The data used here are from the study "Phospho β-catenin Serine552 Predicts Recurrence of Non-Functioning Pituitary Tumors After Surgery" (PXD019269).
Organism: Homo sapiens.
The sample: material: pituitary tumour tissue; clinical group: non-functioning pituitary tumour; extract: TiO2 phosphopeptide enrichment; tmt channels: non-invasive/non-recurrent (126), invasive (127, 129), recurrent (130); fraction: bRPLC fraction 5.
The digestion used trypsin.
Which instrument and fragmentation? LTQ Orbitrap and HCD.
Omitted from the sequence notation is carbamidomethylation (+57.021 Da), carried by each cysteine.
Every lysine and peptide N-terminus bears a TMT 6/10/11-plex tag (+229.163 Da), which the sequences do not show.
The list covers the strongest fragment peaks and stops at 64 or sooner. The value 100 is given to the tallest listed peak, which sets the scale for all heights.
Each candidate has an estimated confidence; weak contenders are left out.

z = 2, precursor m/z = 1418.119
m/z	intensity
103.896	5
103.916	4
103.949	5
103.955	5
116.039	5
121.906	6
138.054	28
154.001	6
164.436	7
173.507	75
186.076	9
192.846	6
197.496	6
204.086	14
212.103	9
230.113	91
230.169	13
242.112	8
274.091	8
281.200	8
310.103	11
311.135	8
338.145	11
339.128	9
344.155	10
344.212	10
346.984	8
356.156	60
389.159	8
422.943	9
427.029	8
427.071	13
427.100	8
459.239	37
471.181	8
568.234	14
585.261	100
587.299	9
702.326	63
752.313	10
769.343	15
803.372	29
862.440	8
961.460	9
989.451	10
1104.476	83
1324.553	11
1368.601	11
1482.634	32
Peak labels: 230.113 [y_2 +PN] | 344.155 [y_3 +N] | 585.261 [y_6 +PGS] | 344.212 [b_1 +N] | 459.239 [b_2 +D] | 587.299 [b_3 +Q] | 702.326 [b_4 +D] | 803.372 [b_5 +T] | 989.451 [b_6 +W] | 1104.476 [b_7 +D] | 1482.634 [b_10 +YTN] | 212.103 [y_2-H2O] | 471.181 [y_5-NH3] | 568.234 [y_6-NH3] | 961.460 [a_6] | 242.112 [internal-PGS] | 356.156 [internal-PGSN] | 230.169 [tag ion]
Peptide call: NDQDTWDYTNPNLSGQGDPGSNPN (high, 99%)
Mods: only the fixed ones; Elemental formula: C115[13C]4H172N33[15N]O47; Intensity explained: 63%; Cleavages seen: 11 of 23; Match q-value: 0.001; Protein match: Heterogeneous nuclear ribonucleoprotein L (HNRNPL, P14866); Position in protein: 278-301; Protein's organism: Homo sapiens; Neutral mass: 2834.223 Da; Cleavage: one end was not made by the enzyme; Order not shown by the fragments: Y8-N10, P11-D18, P19-S21, P23-N24